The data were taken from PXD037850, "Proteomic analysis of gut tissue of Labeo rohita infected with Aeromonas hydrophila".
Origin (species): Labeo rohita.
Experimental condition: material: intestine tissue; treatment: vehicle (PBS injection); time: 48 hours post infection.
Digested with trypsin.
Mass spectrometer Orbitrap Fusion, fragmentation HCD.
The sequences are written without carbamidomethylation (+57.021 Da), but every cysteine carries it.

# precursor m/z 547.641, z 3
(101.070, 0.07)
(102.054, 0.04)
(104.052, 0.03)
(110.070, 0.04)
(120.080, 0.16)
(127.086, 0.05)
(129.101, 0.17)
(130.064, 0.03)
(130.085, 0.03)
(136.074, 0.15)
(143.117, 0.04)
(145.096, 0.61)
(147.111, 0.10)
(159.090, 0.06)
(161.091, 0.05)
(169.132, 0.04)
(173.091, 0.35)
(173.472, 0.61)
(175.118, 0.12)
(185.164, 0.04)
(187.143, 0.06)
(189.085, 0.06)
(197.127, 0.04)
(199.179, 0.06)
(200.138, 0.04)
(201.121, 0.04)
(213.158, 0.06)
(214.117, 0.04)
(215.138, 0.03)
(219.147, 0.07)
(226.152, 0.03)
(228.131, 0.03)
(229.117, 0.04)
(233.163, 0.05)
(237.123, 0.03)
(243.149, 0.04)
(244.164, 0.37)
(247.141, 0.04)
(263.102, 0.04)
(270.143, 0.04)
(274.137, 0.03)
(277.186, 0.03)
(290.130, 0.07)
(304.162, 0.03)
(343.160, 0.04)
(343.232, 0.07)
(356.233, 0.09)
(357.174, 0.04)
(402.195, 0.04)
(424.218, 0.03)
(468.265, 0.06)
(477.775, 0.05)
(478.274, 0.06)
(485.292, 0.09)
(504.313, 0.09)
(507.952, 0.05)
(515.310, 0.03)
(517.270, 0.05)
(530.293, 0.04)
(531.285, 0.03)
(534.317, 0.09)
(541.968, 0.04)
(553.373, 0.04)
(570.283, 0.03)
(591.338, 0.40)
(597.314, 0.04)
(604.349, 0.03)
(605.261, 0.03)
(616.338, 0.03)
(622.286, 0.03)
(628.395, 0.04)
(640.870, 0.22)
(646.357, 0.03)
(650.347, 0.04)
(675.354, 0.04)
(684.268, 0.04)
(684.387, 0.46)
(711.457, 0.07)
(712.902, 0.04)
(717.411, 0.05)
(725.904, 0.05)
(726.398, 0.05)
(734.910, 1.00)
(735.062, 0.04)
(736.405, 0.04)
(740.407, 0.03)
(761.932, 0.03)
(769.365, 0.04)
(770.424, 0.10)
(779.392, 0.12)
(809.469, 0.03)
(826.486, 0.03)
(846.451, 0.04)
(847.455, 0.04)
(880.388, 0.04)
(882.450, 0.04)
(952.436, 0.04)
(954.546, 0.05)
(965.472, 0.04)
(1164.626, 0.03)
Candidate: TATSVNIQDLLPGRR
Estimated probability: 0.99
Elemental formula: C69H121N23O23 | Theoretical neutral mass: 1639.9006 Da | Cleavages seen: 11 of 14 | Observed mass: 1639.901 Da | Stretches of unproven order: P12-R14
Fragment matches:
y13++	734.910
a2	145.096
y12++	684.387
y10++	591.338
b2	173.091
y11++	640.870
y1	175.118
y14++	770.424
y9++	534.317
y4	485.292
y6++	356.233
y6	711.457
immonium Q	101.070
y4-NH3	468.265
internal TS	189.085
y13-NH3++	726.398
internal TS-CO	161.091
y13-H2O++	725.904
y8++	477.775
y8	954.546
y4++	243.149
b4-H2O	343.160
internal IQD	357.174
internal NI-CO	200.138
internal DL	229.117
internal DL-CO	201.121
internal VN	214.117
internal TSVN	402.195
internal NI	228.131
b3	274.137
y7	826.486